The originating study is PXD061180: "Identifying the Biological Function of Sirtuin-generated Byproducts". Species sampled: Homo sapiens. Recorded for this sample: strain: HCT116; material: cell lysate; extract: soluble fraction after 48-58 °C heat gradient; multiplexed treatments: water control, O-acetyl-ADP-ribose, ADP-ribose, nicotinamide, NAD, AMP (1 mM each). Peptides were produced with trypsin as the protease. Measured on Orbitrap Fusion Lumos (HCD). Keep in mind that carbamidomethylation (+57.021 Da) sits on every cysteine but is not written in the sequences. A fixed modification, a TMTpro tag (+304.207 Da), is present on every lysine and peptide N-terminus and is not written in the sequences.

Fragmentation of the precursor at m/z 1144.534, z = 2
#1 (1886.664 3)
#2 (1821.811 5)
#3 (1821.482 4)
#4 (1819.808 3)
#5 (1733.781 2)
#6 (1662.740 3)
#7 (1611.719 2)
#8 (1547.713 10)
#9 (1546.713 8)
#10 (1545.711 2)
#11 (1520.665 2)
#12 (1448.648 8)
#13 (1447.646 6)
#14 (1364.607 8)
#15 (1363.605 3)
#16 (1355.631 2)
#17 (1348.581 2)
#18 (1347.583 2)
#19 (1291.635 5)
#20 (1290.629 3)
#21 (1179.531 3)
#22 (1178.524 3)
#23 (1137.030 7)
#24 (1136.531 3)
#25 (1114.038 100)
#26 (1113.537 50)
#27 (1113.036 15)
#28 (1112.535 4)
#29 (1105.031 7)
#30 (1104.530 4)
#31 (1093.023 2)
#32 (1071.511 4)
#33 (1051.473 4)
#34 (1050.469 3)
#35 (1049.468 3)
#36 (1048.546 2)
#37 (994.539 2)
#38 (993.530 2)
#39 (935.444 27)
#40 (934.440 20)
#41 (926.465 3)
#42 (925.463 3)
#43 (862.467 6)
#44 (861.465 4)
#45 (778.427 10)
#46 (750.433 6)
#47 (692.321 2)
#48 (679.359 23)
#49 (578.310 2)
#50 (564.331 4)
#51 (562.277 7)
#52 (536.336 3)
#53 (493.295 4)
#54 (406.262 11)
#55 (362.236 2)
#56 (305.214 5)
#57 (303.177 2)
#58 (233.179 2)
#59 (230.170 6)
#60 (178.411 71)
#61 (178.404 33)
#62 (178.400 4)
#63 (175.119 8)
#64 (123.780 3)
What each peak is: 175.119 -> y1+, 305.214 -> cleaved tag, 406.262 -> b1+, 493.295 -> b2+, 536.336 -> a3+, 562.277 -> y4+, 564.331 -> b3+, 679.359 -> b4+, 750.433 -> a5+, 778.427 -> b5+, 861.465 -> b6-CH4SO+, 925.463 -> b6+, 926.465 -> b6+ iso1, 934.440 -> y8+, 1049.468 -> y9+, 1050.469 -> y9+ iso1, 1051.473 -> y9+ iso2, 1112.535 -> parent-CH4SO++, 1290.629 -> b9-CH4SO+, 1363.605 -> y11+, 1545.711 -> y13-CH4SO+
Best match: TSADVM(+15.99)WQDGSVECNIR (firm)
Modified residues: oxidation on M6
Intensity explained: 23%
Bonds covered: 10 of 16
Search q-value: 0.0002
Protein's organism: Homo sapiens